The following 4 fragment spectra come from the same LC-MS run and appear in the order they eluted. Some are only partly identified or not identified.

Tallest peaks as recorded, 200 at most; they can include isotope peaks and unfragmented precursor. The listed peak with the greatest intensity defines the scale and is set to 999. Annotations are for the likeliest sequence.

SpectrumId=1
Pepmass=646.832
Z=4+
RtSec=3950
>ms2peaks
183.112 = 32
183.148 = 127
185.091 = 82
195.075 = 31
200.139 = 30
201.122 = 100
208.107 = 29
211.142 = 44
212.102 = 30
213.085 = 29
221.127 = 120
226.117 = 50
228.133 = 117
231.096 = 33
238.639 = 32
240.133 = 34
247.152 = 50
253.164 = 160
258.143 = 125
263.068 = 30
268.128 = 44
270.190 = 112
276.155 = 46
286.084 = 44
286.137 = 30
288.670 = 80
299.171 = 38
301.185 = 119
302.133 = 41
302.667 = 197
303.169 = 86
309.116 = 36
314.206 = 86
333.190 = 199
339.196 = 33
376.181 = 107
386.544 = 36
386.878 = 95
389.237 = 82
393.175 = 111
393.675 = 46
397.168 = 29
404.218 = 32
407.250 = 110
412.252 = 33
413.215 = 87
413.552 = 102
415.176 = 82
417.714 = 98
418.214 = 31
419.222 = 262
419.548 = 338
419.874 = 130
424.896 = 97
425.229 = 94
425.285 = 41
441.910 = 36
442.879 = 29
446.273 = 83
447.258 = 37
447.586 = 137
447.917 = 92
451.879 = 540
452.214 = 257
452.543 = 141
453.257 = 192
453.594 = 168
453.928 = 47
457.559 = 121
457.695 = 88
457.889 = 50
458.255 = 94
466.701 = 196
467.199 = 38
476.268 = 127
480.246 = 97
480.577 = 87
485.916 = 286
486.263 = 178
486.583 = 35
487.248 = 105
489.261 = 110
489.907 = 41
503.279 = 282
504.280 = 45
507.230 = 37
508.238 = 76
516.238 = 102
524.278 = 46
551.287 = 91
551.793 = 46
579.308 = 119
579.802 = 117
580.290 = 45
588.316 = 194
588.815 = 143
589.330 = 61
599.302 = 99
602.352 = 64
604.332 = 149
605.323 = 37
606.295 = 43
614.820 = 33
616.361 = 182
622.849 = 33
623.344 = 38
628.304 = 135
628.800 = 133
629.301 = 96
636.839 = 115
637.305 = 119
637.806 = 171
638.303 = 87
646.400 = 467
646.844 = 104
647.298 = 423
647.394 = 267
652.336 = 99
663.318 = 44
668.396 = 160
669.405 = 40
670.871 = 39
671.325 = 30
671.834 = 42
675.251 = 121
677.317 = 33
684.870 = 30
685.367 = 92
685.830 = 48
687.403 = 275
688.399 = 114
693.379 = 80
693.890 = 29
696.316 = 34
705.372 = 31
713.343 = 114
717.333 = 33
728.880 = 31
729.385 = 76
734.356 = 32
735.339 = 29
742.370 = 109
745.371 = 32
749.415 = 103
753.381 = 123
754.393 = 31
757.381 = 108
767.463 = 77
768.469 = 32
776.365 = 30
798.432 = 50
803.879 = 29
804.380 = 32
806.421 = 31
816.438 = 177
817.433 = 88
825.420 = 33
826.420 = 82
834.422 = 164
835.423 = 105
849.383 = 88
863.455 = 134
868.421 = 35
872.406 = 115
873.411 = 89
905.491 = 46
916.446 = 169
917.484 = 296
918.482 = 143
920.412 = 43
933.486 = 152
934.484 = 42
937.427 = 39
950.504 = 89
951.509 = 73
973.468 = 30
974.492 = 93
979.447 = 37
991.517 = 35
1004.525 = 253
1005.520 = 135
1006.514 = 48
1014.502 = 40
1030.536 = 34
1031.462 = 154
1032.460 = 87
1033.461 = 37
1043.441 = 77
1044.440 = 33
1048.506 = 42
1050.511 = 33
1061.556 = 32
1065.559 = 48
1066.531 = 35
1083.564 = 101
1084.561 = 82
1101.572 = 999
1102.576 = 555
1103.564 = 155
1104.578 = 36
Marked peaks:
* 183.148 = internal PL-CO
* 185.091 = internal PS
* 200.139 = internal IN-CO
* 211.142 = internal PL
* 212.102 = internal NP
* 213.085 = internal TE-H2O
* 228.133 = internal IN
* 231.096 = internal TE
* 238.639 = b4-H3PO4 2+
* 253.164 = b2-NH3
* 258.143 = y2-H2O
* 268.128 = internal PST-H2O
* 270.190 = b2
* 276.155 = y2
* 286.137 = internal PST
* 299.171 = internal AIN
* 302.133 = internal TEA
* 302.667 = b5-H3PO4 2+
* 303.169 = b5-H3PO4 2+ isotope
* 389.237 = y3
* 393.175 = b6-H2O 2+
* 393.675 = b6-H2O 2+ isotope
* 407.250 = b3
* 412.252 = internal AINL
* 417.714 = b7-H3PO4 2+
* 418.214 = b7-H3PO4 2+ isotope
* 457.559 = b11 3+
* 457.695 = b7-H2O 2+
* 466.701 = b7 2+
* 467.199 = b7 2+ isotope
* 476.268 = b4-H3PO4
* 486.263 = y4-NH3
* 503.279 = y4
* 504.280 = y4 isotope
* 507.230 = b8-H2O 2+
* 516.238 = b8 2+
* 551.287 = y10 2+
* 551.793 = y10 2+ isotope
* 580.290 = b9 2+
* 588.316 = b10-H3PO4 2+
* 588.815 = b10-H3PO4 2+ isotope
* 599.302 = internal PSTEAI
* 604.332 = b5-H3PO4
* 616.361 = y5
* 628.304 = b10-H2O 2+
* 628.800 = b10-H2O 2+ isotope
* 629.301 = b10-H2O 2+ 2nd isotope
* 636.839 = b11-H3PO4 2+
* 637.305 = b10 2+
* 637.806 = b10 2+ isotope
* 638.303 = b10 2+ 2nd isotope
* 677.317 = b11-NH3 2+
* 685.830 = b11 2+
* 687.403 = y6
* 693.379 = b12-H3PO4 2+
* 705.372 = b6-H3PO4
* 742.370 = b12 2+
* 798.432 = y7-H2O
* 816.438 = y7
* 825.420 = b14-H2O 2+
* 834.422 = b14 2+
* 917.484 = y8
* 918.482 = y8 isotope
* 933.486 = b8-H3PO4
* 934.484 = b8-H3PO4 isotope
* 1004.525 = y9
* 1005.520 = y9 isotope
* 1031.462 = b8
* 1032.460 = b8 isotope
* 1033.461 = b8 2nd isotope
* 1083.564 = y10-H2O
* 1084.561 = y10-H2O isotope
* 1101.572 = y10
* 1102.576 = y10 isotope
Best candidate: LRHS(ph)QTEVKNPLPSTEAINLEK (fairly confident, 90%); or LRHSQT(ph)EVKNPLPSTEAINLEK (doubtful, 5%)
The peaks do not settle the modification site.

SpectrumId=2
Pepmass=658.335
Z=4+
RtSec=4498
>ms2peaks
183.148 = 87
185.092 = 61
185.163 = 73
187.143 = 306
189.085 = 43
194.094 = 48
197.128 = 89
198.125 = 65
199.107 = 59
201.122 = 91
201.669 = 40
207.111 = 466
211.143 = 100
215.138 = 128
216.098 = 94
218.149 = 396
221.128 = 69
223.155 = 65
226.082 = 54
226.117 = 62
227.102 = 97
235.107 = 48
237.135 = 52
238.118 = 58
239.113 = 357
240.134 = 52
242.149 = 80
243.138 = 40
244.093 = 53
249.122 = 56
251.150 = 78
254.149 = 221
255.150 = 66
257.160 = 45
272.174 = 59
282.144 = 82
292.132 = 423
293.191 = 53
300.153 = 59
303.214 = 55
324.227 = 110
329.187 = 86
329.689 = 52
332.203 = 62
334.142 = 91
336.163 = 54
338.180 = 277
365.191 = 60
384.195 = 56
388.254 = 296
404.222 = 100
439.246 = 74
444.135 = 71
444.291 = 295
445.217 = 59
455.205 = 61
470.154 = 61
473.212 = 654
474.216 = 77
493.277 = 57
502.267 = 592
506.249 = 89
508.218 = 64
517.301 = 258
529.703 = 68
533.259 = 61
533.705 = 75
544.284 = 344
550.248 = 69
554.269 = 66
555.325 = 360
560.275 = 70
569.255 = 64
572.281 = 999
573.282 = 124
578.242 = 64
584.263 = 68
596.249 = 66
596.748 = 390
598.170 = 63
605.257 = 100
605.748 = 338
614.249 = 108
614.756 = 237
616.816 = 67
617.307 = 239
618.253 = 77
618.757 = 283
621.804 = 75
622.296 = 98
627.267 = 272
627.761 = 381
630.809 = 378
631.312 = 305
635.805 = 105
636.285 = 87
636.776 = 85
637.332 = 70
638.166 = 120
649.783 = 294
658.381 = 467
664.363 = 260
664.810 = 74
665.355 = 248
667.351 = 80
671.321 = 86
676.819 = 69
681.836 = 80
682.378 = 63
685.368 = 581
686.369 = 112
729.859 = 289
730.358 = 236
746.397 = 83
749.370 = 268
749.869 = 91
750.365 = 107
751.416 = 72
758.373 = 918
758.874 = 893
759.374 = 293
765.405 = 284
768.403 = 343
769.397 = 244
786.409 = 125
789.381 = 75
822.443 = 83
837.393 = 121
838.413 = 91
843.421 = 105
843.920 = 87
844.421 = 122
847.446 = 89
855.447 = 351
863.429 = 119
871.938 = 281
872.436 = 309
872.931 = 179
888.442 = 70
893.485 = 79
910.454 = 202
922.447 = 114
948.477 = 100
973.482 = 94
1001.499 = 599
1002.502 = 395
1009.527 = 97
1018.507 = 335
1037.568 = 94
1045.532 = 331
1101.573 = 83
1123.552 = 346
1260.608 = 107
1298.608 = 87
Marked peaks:
* 187.143 = internal IT-CO
* 197.128 = internal IT-H2O
* 199.107 = internal PT
* 201.122 = y2-NH3
* 207.111 = a2
* 215.138 = internal IT
* 216.098 = internal TGG
* 218.149 = y2
* 221.128 = internal FT-CO
* 235.107 = b2
* 237.135 = internal HV
* 239.113 = internal TH
* 242.149 = internal GIA
* 249.122 = internal FT
* 282.144 = internal EGI-H2O
* 300.153 = internal EGI
* 336.163 = internal PTH
* 338.180 = internal THV
* 388.254 = y4
* 445.217 = a4
* 455.205 = b4-H2O
* 473.212 = b4
* 474.216 = b4 isotope
* 517.301 = y5
* 544.284 = a5
* 554.269 = b5-H2O
* 572.281 = b5
* 573.282 = b5 isotope
* 621.804 = y11-H2O 2+
* 622.296 = y11-NH3 2+
* 630.809 = y11 2+
* 631.312 = y11 2+ isotope
* 664.363 = y6
* 667.351 = b6-H2O
* 685.368 = b6
* 686.369 = b6 isotope
* 729.859 = y13 2+
* 730.358 = y13 2+ isotope
* 749.370 = y14-H2O 2+
* 749.869 = y14-H2O 2+ isotope
* 750.365 = y14-H2O 2+ 2nd isotope
* 758.373 = y14 2+
* 758.874 = y14 2+ isotope
* 759.374 = y14 2+ 2nd isotope
* 765.405 = y7
* 768.403 = b7-H2O
* 786.409 = b7
* 843.421 = y16 2+
* 843.920 = y16 2+ isotope
* 844.421 = y16 2+ 2nd isotope
* 863.429 = y17-NH3 2+
* 871.938 = y17 2+
* 872.436 = y17 2+ isotope
* 872.931 = y17 2+ 2nd isotope
* 922.447 = y18 2+
* 1001.499 = b10
* 1002.502 = b10 isotope
* 1123.552 = y10
* 1260.608 = y11
Best candidate: SFTHVITTGGIGPTHDDKTFEGIAK via the M+1 peak (confident, 99%)

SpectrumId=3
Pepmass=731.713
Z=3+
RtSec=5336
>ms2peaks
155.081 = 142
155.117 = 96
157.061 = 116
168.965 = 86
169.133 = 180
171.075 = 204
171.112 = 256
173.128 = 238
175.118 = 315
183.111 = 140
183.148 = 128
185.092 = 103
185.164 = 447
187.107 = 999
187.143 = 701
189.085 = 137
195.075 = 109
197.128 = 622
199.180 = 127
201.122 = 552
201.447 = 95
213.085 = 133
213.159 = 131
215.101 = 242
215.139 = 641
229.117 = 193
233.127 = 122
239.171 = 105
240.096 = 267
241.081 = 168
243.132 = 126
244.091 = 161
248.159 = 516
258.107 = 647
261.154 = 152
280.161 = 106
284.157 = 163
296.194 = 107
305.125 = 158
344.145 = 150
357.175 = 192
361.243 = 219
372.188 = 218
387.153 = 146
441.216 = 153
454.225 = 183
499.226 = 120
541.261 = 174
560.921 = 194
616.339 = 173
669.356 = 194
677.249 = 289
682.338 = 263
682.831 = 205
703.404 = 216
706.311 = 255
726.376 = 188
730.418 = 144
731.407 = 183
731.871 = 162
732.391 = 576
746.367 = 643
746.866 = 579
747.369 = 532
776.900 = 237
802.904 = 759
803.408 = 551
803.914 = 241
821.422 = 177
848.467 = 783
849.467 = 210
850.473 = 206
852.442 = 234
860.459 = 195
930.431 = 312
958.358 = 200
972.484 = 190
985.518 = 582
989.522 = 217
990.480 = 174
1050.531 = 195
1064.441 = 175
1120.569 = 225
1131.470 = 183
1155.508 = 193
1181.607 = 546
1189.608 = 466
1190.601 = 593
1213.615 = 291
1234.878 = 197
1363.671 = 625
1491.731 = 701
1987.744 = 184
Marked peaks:
* 187.143 = a2
* 197.128 = b2-H2O
* 215.139 = b2
* 248.159 = y2
* 284.157 = b3-H2O
* 361.243 = y3
* 682.338 = y12 2+
* 746.367 = y14 2+
* 746.866 = y14 2+ isotope
* 747.369 = y14 2+ 2nd isotope
* 802.904 = y15 2+
* 803.408 = y15 2+ isotope
* 803.914 = y15 2+ 2nd isotope
* 848.467 = y8
* 849.467 = y8 isotope
* 850.473 = y8 2nd isotope
* 852.442 = y16 2+
* 985.518 = y9
* 1189.608 = y11
* 1190.601 = b12-H2O
* 1363.671 = y12
* 1491.731 = y14
Best candidate: LTSSTVLGAC(pam)GFHGDTLTLTK (leaning, 75%)

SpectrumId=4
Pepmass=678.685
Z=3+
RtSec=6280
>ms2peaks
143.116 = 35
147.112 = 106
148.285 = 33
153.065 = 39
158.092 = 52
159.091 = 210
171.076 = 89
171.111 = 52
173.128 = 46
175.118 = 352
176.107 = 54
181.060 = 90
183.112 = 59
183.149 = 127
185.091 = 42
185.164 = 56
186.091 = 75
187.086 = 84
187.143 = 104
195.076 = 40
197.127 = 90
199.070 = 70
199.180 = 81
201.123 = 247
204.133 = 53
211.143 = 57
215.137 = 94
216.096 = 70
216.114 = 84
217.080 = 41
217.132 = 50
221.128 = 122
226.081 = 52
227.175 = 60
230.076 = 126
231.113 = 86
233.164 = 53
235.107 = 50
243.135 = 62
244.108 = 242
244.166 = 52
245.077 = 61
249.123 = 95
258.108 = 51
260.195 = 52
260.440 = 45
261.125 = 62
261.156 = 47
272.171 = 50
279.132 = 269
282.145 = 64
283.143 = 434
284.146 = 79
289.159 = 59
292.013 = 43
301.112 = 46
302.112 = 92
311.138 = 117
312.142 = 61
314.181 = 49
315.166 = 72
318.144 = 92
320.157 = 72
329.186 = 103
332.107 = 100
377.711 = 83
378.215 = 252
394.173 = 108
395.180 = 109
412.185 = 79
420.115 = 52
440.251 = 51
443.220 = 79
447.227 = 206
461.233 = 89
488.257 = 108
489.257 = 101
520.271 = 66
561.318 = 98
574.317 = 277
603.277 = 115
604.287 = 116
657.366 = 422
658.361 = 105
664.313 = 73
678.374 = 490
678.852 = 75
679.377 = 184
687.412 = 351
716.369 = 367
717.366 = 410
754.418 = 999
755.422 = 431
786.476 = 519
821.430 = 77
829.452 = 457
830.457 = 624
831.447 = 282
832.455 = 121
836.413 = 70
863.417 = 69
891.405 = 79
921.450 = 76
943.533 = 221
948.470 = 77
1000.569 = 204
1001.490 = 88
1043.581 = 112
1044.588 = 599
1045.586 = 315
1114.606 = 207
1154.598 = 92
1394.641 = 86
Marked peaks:
* 158.092 = y1-NH3
* 175.118 = y1
* 221.128 = a2
* 231.113 = b2-H2O
* 249.123 = b2
* 318.144 = b3-H2O
* 329.186 = y6 2+
* 377.711 = y7 2+
* 378.215 = y7 2+ isotope
* 447.227 = y4
* 657.366 = y6
* 754.418 = y7
* 755.422 = y7 isotope
Best candidate: FTSMPTTIGTLEPPLGNTR via the M+1 peak (fairly confident, 90%)

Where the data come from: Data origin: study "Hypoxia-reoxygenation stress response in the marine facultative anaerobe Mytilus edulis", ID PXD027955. The sample was obtained from Mytilus edulis. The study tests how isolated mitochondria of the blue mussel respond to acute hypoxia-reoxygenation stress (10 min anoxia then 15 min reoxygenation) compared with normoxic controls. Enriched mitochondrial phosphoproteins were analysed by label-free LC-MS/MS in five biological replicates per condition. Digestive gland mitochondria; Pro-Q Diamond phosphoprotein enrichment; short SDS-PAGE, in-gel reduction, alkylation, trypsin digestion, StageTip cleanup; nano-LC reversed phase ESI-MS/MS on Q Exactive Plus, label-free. Sample conditions: material: digestive gland mitochondria; extract: phosphoprotein enrichment; treatment: normoxic control. Proteins were digested with trypsin.